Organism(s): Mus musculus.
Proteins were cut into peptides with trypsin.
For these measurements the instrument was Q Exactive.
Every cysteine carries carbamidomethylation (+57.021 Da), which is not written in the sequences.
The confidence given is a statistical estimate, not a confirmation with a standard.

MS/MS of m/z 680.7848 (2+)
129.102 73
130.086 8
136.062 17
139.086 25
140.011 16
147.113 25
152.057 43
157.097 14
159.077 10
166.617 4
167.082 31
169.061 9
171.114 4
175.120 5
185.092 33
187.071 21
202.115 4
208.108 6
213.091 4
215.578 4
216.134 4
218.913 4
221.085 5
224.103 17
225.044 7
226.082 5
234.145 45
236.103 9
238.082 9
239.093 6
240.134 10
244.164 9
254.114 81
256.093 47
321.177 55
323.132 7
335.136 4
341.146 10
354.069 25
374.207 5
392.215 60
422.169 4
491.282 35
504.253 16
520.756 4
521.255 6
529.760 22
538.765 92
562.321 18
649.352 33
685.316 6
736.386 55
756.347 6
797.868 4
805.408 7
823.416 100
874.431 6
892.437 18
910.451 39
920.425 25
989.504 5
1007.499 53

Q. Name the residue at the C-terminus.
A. The residue is lysine (K).

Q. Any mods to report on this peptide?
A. Yes, modified as follows: phosphorylation on S3.

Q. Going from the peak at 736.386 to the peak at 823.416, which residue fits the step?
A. Difference 87.030, in line with serine (S) (residue mass 87.032).

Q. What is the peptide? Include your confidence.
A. DAS[Phospho]PSSSSAVASSK
Confidence in the match: 99%

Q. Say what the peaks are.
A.
ion	m/z
y9	823.416
y12-H3PO4++	538.765
y1-H2O	129.102
y4	392.215
y3	321.177
y8	736.386
y11	1007.499
b3-H3PO4	256.093
y2	234.145
y10	910.451
y5	491.282
y7	649.352
internal-PS	185.092
internal-PS-H2O	167.082
y1	147.113
b3	354.069
b2	187.071
y6	562.321
y10-H2O	892.437
y11++	504.253
internal-PS-CO	157.097
a2	159.077
b2-H2O	169.061
y1-NH3	130.086
y9-H2O	805.408
y4-H2O	374.207
y2-H2O	216.134
internal-AV	171.114